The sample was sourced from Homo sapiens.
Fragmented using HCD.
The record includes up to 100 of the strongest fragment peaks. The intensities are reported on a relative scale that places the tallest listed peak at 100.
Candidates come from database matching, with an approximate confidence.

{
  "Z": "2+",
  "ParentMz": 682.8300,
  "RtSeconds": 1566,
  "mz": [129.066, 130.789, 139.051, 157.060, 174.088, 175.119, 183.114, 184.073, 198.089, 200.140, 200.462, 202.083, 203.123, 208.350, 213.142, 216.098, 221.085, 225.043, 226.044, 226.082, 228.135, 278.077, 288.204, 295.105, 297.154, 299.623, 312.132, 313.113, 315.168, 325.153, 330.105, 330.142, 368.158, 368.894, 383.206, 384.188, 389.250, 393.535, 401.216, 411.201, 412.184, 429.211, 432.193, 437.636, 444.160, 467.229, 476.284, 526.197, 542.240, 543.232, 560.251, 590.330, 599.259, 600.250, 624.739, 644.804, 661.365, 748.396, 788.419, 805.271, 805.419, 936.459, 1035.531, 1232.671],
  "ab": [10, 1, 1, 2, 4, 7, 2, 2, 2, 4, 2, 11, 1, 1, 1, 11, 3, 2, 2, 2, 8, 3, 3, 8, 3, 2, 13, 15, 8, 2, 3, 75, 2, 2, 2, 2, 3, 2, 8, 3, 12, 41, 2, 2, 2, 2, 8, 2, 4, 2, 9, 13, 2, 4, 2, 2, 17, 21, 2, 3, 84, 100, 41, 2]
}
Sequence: NSQVMGSANSTLR, fairly high
Chemical formula: C53H93N19O21S | Order taken from the database: N1-S2
Peak annotations: 175.119 is y1 +R, 288.204 is y2 +L, 389.250 is y3 +T, 476.284 is y4 +S, 590.330 is y5 +N, 661.365 is y6 +A, 748.396 is y7 +S, 805.419 is y8 +G, 936.459 is y9 +M, 1035.531 is y10 +V, 202.083 is b2 +NS, 330.142 is b3 +Q, 429.211 is b4 +V, 560.251 is b5 +M, 184.073 is b2-H2O, 312.132 is b3-H2O, 313.113 is b3-NH3, 411.201 is b4-H2O, 412.184 is b4-NH3, 542.240 is b5-H2O, 599.259 is b6-H2O, 600.250 is b6-NH3, 174.088 is a2, 401.216 is a4, 198.089 is SQ-H2O internal, 200.140 is QV-CO internal, 216.098 is SQ internal, 228.135 is QV internal, 297.154 is SQV-H2O internal, 315.168 is SQV internal